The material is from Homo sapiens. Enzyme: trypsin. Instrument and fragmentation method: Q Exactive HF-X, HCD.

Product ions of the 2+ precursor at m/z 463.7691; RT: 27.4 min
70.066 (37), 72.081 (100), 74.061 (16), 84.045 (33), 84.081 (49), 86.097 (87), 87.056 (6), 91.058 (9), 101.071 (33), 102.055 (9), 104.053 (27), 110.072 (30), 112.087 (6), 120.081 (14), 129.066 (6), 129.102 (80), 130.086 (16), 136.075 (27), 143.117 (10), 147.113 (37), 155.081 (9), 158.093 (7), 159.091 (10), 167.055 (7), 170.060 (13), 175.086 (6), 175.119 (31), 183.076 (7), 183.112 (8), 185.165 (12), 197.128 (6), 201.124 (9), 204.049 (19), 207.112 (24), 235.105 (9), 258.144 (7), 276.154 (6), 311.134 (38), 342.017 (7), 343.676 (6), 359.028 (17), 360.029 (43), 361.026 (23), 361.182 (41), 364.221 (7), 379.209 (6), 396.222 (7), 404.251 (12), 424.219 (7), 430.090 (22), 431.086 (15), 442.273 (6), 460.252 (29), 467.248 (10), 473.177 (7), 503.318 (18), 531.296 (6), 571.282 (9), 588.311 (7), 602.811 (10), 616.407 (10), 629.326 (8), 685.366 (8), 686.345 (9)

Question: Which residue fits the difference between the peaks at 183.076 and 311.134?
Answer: Here the gap is 128.058, a match for glutamine (Q) with its residue mass of 128.059.

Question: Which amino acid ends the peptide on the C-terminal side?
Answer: Lysine (K)

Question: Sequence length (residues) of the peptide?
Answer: 8 residues long.

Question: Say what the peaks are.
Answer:
y1 147.11
y2 276.15
y3 404.25
y4 503.32
y5 616.41
b2 183.08
b3 311.13
b4 424.22
y1-H2O 129.10
y1-NH3 130.09
y2-H2O 258.14
y6-NH3 2+ 364.22
a1 84.05
a2 155.08
a4 396.22
Imm-V 72.08
Imm-K-NH3 84.08
Imm-L/I 86.10
Imm-Q 101.07
Imm-E 102.06

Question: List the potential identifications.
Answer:
  [-17.0265]-QAQIVKEK (99%)

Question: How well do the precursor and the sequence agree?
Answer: theoretical_mz=463.7689; error=+0.4 ppm.